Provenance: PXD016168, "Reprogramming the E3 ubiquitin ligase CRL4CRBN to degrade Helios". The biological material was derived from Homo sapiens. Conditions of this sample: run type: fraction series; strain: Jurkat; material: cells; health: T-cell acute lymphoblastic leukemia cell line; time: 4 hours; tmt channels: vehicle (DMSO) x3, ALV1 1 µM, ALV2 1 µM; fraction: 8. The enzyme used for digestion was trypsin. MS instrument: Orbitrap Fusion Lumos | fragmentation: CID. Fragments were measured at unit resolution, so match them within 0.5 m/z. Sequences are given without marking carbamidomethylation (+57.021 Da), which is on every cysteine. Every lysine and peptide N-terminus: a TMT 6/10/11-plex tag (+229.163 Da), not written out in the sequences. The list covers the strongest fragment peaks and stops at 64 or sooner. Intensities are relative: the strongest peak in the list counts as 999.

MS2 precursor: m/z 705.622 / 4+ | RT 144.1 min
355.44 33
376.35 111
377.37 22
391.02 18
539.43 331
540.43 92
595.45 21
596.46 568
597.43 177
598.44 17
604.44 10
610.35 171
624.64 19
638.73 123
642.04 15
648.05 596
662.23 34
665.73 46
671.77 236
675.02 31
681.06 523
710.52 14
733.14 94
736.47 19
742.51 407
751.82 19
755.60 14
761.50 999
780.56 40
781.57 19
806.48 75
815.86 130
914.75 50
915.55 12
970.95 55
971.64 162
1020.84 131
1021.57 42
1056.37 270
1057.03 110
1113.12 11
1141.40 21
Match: TIFCLTCSPHHEDLVAIGYK
Confidence: 90%
Competing matches: none found
Modifications: only the fixed ones
Cleavages seen: 7 of 19
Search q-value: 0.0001
Protein: Gem-associated protein 5 (GEMIN5, Q8TEQ6)
Protein positions: 153-172
Measured neutral mass: 2818.459 Da
Order taken from the database: T1-D13
Peak labels: 376.35 is y1; 539.43 is y2; 596.46 is y3; 355.44 is y4^2; 780.56 is y5; 914.75 is b13^2; 610.35 is b13^3; 970.95 is b14^2; 648.05 is b14^3; 1020.84 is b15^2; 681.06 is b15^3; 1056.37 is b16^2; 742.51 is b17^3; 1141.40 is b18^2; 761.50 is b18^3; 815.86 is b19^3; 377.37 is y1 isotope; 540.43 is y2 isotope; 597.43 is y3 isotope; 781.57 is y5 isotope